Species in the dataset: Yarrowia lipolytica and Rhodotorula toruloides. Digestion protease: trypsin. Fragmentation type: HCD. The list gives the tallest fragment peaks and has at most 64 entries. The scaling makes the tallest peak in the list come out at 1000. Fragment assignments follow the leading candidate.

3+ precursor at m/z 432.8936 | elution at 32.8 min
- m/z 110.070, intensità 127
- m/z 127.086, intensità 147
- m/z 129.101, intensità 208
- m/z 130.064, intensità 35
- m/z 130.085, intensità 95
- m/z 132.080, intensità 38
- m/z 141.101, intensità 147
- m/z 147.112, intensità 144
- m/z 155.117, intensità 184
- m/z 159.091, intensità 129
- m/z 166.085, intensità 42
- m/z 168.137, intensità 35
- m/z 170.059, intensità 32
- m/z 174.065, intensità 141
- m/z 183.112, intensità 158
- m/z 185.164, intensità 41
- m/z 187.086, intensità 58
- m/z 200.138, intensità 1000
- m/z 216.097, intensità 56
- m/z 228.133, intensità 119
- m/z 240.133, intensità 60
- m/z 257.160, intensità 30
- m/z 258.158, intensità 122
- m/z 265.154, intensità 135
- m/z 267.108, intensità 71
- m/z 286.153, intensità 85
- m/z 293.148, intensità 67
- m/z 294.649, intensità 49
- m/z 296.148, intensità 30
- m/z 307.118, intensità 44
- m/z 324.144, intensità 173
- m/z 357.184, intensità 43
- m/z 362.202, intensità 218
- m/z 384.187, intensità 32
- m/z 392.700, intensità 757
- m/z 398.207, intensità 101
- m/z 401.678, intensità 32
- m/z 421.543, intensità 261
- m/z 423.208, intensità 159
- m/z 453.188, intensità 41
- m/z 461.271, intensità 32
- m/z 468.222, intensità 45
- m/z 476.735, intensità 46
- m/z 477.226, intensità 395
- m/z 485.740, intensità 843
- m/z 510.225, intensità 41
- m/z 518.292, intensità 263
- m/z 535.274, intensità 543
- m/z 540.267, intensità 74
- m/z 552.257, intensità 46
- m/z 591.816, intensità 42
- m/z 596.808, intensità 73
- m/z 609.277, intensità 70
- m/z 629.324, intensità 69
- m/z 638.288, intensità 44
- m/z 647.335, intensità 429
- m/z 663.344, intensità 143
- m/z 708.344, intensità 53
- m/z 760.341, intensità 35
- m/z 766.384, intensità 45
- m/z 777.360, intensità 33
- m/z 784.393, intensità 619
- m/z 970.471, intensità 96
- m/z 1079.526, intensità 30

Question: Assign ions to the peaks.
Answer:
147.112 y1 +K
362.202 y3 +SQ
461.271 y4 +V
518.292 y5 +G
647.335 y6 +E
784.393 y7 +H
392.700 y7++
970.471 y8 +W
485.740 y8++
535.274 y9++ +V
357.184 y9+++
591.816 y10++ +I
228.133 b2 +NI
129.101 y1-H2O
130.085 y1-NH3
257.160 y2-H2O
629.324 y6-H2O
766.384 y7-H2O
384.187 y7-NH3++
476.735 y8-H2O++
477.226 y8-NH3++
200.138 a2
216.097 int. SQ
258.158 int. VW-CO
267.108 int. HE
286.153 int. VW
296.148 int. WH-CO
324.144 int. WH
453.188 int. WHE
552.257 int. VWHE
110.070 H immonium
159.091 W immonium

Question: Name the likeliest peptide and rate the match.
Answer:
1. NIVWHEGVSQK (confidence 99%)